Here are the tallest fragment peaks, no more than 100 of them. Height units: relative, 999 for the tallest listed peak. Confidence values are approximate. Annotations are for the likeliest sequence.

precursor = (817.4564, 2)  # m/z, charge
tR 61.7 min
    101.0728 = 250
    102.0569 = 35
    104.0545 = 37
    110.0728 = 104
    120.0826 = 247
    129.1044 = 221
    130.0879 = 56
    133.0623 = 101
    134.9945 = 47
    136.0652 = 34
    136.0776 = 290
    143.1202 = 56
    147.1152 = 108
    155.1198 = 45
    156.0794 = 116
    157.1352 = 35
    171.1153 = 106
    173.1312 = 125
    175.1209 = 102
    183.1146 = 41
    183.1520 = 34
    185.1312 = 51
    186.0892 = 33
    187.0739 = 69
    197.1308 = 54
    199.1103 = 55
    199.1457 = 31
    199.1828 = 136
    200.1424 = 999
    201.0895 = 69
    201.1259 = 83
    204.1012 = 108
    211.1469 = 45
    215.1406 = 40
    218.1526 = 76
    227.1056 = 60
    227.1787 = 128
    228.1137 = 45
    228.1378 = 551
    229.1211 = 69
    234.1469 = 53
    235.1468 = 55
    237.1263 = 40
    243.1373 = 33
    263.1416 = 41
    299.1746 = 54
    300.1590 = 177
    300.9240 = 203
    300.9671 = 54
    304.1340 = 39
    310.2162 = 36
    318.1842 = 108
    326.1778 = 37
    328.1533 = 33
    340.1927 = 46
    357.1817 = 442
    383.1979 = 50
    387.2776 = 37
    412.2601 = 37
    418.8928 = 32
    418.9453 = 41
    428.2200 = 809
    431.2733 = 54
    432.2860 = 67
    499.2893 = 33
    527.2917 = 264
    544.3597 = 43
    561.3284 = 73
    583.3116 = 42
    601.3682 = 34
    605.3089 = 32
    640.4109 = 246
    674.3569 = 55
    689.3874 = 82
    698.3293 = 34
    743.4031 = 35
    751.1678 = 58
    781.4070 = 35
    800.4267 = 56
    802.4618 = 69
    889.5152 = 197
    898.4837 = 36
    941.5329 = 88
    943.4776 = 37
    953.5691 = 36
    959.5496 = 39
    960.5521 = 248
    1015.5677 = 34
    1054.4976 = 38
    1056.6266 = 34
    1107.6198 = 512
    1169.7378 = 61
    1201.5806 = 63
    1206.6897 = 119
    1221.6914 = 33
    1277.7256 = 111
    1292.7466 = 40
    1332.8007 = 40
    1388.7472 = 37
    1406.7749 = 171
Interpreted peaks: 200.14 = a2+ | 428.22 = b4+ | 228.14 = b2+ | 1107.62 = y10+ | 357.18 = b3+ | 527.29 = b5+ | 101.07 = a1+ | 960.55 = y9+ | 120.08 = F immonium | 129.10 = y1-H2O+ | 889.52 = y8+ | 300.16 = internal-VEA | 1406.77 = y13+ | 1206.69 = y11+ | 1277.73 = y12+ | 318.18 = internal-AVF | 147.12 = y1+ | 171.12 = internal-AV | 201.13 = y2-NH3+ | 689.39 = y6+ | 218.15 = y2+ | 561.33 = y5+ | 201.09 = internal-EA | 229.12 = internal-VE | 432.29 = y4+ | 143.12 = internal-AV-CO | 130.09 = y1-NH3+ | 674.36 = b6+ | 197.13 = internal-TL-H2O | 185.13 = internal-LA | 215.14 = internal-TL | 1388.75 = y13-H2O+ | 102.06 = E immonium | 157.14 = internal-LA-CO
Likeliest peptide: [Carbamidomethyl]-AVEAVFASIQETLAK, probability 75%; or anything else, probability 25%
Measured neutral mass: 1632.898 Da

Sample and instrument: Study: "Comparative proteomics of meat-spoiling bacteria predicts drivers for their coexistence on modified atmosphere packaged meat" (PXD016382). The sample: material: bacterial cells; medium: meat simulation medium; time: exponential growth phase. Proteolysis: trypsin. Tandem mass spectra were obtained on Q Exactive HF-X by means of HCD fragmentation.